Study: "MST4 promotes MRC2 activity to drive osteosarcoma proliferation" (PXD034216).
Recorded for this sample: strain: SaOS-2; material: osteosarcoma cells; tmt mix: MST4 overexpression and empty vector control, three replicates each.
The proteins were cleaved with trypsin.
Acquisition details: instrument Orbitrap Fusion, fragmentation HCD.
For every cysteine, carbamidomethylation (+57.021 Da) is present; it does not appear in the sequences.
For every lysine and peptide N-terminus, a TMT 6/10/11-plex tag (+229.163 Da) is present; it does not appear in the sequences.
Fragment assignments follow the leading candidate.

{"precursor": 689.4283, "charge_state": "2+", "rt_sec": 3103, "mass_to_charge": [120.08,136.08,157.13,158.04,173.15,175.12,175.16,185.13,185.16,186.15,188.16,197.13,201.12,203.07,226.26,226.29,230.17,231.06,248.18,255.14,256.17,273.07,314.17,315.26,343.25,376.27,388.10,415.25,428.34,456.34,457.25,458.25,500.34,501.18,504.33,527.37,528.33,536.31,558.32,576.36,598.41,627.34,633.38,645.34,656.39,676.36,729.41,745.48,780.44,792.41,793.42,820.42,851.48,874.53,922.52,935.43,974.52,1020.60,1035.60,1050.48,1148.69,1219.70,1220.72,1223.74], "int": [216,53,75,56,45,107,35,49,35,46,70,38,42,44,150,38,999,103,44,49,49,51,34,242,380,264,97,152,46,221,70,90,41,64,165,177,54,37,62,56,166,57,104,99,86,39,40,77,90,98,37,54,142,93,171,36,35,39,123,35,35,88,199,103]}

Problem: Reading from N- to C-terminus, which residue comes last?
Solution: Residue: lysine (K).

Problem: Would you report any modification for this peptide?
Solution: Nope.

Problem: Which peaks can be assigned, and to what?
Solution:
376.27 → y1 +K
504.33 → y2 +Q
633.38 → y3 +E
780.44 → y4 +F
851.48 → y5 +A
922.52 → y6 +A
1035.60 → y7 +I
343.25 → b1 +L
456.34 → b2 +I
527.37 → b3 +A
598.41 → b4 +A
745.48 → b5 +F
315.26 → a1
428.34 → a2
256.17 → int(IAA)
120.08 → F immonium
230.17 → tag ion

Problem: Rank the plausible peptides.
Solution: LIAAFEQK [0.99]

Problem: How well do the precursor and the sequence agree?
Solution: -0.9 ppm, based on a calculated m/z of 689.4289.

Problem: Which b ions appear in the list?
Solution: b1, b2, b3, b4 and b5.

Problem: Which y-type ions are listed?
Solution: y1, y2, y3, y4, y5, y6 and y7.

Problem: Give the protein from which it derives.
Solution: Chromobox protein homolog 6 (CBX6, O95503), residues 53 to 60.